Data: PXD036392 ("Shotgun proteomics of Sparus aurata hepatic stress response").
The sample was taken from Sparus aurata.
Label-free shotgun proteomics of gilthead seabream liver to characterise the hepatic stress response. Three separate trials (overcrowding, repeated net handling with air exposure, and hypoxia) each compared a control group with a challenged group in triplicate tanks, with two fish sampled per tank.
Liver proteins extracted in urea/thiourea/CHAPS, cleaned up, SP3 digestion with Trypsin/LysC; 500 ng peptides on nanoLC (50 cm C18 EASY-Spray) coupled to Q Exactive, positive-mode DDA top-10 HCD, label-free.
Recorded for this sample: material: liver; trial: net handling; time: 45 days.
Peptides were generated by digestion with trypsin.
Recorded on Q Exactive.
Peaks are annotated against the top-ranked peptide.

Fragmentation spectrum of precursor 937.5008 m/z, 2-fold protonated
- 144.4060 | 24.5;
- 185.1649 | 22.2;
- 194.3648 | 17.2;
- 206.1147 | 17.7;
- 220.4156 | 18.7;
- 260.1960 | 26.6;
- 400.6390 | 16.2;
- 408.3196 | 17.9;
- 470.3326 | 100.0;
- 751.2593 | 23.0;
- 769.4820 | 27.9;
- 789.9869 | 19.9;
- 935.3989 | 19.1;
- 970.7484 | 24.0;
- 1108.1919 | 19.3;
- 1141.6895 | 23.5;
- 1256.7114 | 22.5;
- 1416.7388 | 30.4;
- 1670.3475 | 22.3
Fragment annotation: a2 (185.1649); y2 (260.1960); y4 (470.3326); y7 (769.4820); y11 (1141.6895); y12 (1256.7114); y13 (1416.7388)
Peptide matches:
1) VLTSGC[Carbamidomethyl]DTSALEGLPLIK - highly likely
Modifications: carbamidomethylation on C6; Elemental formula: C81H140N20O28S; Intensity explained: 51%; Measured neutral mass: 1872.987 Da; Residues whose order the peaks leave open: V1-G5, T8-L11, E12-L14, P15-L16, I17-K18